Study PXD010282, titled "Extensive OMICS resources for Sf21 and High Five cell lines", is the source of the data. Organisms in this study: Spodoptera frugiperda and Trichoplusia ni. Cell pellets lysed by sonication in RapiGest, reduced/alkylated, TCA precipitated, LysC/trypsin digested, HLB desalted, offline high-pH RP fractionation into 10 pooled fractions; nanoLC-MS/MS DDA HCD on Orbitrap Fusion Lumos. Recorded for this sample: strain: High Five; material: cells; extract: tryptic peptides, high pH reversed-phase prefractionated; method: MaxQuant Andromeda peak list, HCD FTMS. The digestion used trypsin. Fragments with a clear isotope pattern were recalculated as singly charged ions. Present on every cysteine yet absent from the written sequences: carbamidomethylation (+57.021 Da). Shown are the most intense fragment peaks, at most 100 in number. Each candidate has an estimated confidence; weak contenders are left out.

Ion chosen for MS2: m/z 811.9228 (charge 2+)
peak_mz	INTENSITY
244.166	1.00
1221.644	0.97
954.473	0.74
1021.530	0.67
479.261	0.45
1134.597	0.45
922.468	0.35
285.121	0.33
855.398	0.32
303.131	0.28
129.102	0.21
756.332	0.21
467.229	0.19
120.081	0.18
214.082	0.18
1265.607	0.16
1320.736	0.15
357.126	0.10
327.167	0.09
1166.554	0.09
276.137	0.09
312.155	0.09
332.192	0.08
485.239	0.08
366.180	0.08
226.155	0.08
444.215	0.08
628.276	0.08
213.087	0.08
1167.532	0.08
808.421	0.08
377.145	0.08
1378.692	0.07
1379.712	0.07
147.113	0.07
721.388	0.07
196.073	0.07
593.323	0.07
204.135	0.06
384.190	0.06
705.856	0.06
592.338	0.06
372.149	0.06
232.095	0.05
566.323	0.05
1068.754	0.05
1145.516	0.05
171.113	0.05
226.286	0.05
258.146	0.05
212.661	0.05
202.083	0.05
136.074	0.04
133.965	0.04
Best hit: GSSAVSIVNSEIFQGK (99%)
Mods: none
Error: -0.1 ppm
Share of listed intensity explained: 53%
Bond coverage: 13 of 15
Observed mass: 1621.831 Da
Ions assigned: imm F at 120.08 | y1-H2O at 129.10 | y1 at 147.11 | AV internal at 171.11 | NS internal at 202.08 | y2 at 204.14 | b3-H2O at 214.08 | b3 at 232.10 | SAV internal at 258.15 | b4-H2O at 285.12 | b4 at 303.13 | y3 at 332.19 | b5-H2O at 384.19 | y4 at 479.26 | y5 at 592.34 | y6 at 721.39 | y7 at 808.42 | y8 at 922.47 | y9 at 1021.53 | y10 at 1134.60 | y11 at 1221.64 | y12 at 1320.74